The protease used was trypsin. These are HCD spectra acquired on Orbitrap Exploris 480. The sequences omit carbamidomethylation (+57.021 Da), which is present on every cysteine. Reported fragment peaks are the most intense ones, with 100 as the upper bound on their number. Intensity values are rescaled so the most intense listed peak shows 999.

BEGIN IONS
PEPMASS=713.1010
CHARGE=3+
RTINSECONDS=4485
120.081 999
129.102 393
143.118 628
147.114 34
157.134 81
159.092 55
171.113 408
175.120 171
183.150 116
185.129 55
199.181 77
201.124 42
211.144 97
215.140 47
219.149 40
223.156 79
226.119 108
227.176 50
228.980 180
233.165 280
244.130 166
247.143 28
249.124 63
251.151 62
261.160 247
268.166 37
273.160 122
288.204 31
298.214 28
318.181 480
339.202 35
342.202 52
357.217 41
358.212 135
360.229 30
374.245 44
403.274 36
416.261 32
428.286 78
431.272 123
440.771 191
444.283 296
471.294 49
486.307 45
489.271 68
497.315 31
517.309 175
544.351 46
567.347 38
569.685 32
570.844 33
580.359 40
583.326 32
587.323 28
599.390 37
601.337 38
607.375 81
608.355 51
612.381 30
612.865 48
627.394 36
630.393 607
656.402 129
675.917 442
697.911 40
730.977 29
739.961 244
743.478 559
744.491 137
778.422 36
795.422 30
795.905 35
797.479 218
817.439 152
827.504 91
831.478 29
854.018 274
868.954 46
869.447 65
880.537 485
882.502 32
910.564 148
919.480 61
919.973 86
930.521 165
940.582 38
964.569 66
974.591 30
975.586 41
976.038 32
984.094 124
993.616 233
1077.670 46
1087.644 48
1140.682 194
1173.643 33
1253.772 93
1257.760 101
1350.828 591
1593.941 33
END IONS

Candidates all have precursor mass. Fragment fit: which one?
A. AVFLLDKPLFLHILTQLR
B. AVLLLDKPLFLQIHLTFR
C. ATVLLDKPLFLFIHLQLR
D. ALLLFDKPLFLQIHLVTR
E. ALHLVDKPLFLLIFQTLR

The answer is AVFLLDKPLFLHILTQLR, option A. Matched fragment ions of the b and y series: 28 for A, 4 for B, 3 for C, 3 for D and 4 for E.

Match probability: 99%
Fragment assignments: 120.081 Imm-F; 143.118 a2; 171.113 b2; 175.120 y1; 183.150 internal PL-CO; 199.181 internal LL-CO; 211.144 internal PL; 215.140 internal LT; 219.149 internal VF-CO; 223.156 internal LH-CO; 227.176 internal LL; 233.165 internal FL-CO; 244.130 internal DK; 247.143 internal VF; 251.151 internal LH; 261.160 internal FL; 288.204 y2; 318.181 b3; 342.202 internal LLD; 358.212 internal PLF; 360.229 internal VFL; 374.245 internal FLL; 403.274 a4; 416.261 y3; 431.272 b4; 440.771 y7^2; 471.294 internal PLFL; 486.307 internal KPLF; 489.271 internal FLLD; 497.315 y8^2; 517.309 y4; 544.351 b5; 570.844 y9^2; 607.375 y15^3; 608.355 internal PLFLH; 612.381 y5-H2O; 627.394 y10^2; 630.393 y5; 656.402 y16^3; 675.917 y11^2; 697.911 b12^2; 739.961 y12^2; 743.478 y6; 797.479 y13^2; 854.018 y14^2; 880.537 y7; 910.564 y15^2; 975.586 y16-NH3^2; 984.094 y16^2; 993.616 y8; 1140.682 y9; 1253.772 y10; 1257.760 b11; 1350.828 y11; 1593.941 y13